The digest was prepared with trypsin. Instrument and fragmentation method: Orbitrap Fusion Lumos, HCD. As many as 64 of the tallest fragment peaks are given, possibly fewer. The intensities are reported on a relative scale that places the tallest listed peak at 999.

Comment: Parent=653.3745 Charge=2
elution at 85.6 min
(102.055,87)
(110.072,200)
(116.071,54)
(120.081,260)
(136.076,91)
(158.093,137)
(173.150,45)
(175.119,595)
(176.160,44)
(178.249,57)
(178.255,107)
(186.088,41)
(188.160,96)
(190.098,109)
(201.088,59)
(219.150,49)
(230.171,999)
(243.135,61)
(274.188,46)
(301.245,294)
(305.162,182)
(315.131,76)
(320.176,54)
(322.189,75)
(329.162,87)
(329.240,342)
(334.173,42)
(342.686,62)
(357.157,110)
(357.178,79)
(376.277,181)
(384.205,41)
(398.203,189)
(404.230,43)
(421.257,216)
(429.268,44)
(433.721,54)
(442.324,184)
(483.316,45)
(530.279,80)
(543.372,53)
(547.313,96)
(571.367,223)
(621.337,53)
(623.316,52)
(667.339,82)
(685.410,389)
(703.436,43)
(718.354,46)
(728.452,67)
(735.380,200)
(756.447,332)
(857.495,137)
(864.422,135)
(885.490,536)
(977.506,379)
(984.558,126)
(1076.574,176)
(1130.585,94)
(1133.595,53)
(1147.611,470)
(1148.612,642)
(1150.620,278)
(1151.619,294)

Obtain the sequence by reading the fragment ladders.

The precursor is at m/z 653.3745, its charge is 2+, and its neutral mass is 1304.734 Da.

y series (read from the C-terminus; start 19.018, water plus a proton):
y1 175.119: +156.101 = R
y2 322.189: +147.070 = F
y3 421.257: +99.068 = V
y5 621.337: +200.080 = maybe A + E; order not shown
y6 735.380: +114.043 = N
y7 864.422: +129.042 = E
y8 977.506: +113.084 = L/I
The last y ion falls 328.24 short of MH+, which corresponds to V with the terminal +229.16

b ladder from the N-terminus, baseline proton = 1.007:
b1 329.240: +328.233 = V with the terminal +229.16
b2 442.324: +113.084 = L/I
b3 571.367: +129.043 = E
b4 685.410: +114.043 = N
b5 756.447: +71.037 = A
b6 885.490: +129.043 = E
b7 984.558: +99.068 = V
From the final b ion to the full peptide (MH+, water subtracted): 303.17 = maybe F + R; order not shown

With a calculated mass of 1304.729 Da, [TMT6plex]-VLENAEVFR is the matched peptide. The mass differences alone cannot distinguish L from I.

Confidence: 99%
Assigned peaks:
102.055,imm. E
120.081,imm. F
158.093,y1-NH3
175.119,y1
186.088,internal NA
201.088,internal AE
230.171,cleaved tag
243.135,internal LE
301.245,a1
305.162,y2-NH3
315.131,internal ENA
322.189,y2
329.240,b1
357.178,internal LEN
404.230,y3-NH3
421.257,y3
442.324,b2
543.372,a3
571.367,b3
621.337,y5
685.410,b4
718.354,y6-NH3
728.452,a5
735.380,y6
756.447,b5
857.495,a6
864.422,y7
885.490,b6
977.506,y8
984.558,b7